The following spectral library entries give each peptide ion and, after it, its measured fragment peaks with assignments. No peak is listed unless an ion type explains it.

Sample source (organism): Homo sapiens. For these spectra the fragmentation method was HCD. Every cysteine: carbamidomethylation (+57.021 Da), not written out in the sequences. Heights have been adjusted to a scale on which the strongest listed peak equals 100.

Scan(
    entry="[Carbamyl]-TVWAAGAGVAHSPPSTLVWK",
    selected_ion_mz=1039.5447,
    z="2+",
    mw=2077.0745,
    mz_array=[129.10, 130.09, 147.11, 159.09, 226.12, 228.13, 244.13, 258.12, 286.15, 316.17, 329.16, 333.19, 402.21, 430.21, 432.26, 496.28, 501.25, 545.35, 572.28, 595.35, 629.31, 700.35, 757.36, 830.48, 917.98, 927.53, 1014.56, 1064.53, 1123.57, 1151.56, 1151.62, 1222.66, 1378.75, 1506.81, 1577.85, 1646.83, 1648.88, 1745.89],
    intensity_array=[9, 8, 19, 100, 30, 6, 9, 8, 7, 11, 10, 57, 11, 58, 9, 12, 65, 6, 21, 19, 20, 9, 10, 7, 9, 95, 34, 8, 8, 10, 13, 16, 18, 20, 21, 7, 20, 9],
    annotation=["y1-H2O", "y1-NH3", "y1", "imm(W)", "b2-H2O", "int AGV", "b2", "int WA", "int VW", "y2-NH3", "int WAA", "y2", "a3", "b3", "y3", "int PPSTL", "b4", "y4", "b5", "int PPSTLV", "b6", "b7", "b8", "y7", "y18^2+", "y8", "y9", "b11", "a12", "b12", "y10", "y11", "y13", "y15", "y16", "b17", "y17", "b18"]
)
How sure: 99%